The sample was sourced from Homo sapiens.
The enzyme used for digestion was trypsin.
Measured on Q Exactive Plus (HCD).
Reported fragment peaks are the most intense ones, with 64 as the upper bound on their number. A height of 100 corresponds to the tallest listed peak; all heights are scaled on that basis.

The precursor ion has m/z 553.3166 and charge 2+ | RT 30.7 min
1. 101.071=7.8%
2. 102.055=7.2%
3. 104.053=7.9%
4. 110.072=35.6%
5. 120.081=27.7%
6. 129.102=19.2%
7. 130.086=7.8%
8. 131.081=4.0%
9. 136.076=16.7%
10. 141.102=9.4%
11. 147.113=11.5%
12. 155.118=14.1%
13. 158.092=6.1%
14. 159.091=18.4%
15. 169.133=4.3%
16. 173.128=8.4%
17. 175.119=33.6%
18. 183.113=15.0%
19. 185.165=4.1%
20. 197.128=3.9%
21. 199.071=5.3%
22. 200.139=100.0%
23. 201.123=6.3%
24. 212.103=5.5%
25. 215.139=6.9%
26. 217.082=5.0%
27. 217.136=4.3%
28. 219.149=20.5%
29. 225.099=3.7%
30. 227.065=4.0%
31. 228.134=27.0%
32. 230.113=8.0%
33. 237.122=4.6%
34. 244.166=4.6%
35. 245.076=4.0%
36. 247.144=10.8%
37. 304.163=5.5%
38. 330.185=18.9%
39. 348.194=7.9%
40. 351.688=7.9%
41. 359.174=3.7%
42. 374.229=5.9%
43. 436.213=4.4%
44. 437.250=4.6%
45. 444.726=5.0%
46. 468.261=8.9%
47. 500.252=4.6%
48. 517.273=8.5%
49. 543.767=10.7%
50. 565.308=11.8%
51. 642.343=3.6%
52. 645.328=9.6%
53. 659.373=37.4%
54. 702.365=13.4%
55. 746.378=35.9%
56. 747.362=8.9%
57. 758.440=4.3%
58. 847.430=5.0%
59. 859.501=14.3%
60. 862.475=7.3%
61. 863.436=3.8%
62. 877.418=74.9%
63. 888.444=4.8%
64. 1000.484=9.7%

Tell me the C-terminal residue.
R, arginine.

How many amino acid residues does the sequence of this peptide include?
9 amino acid residues.

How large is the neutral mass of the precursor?
1104.619 Da; that is (m/z − 1.00728) times 2.

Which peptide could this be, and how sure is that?
FVTVPLHHR (confidence 98%)

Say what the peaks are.
ion	m/z
immonium H	110.072
immonium F	120.081
y1-NH3+	158.092
y1+	175.119
a2+	219.149
b2+	247.144
y5++	330.185
b3+	348.194
y5-NH3+	642.343
y5+	659.373
y6+	758.440
y7+	859.501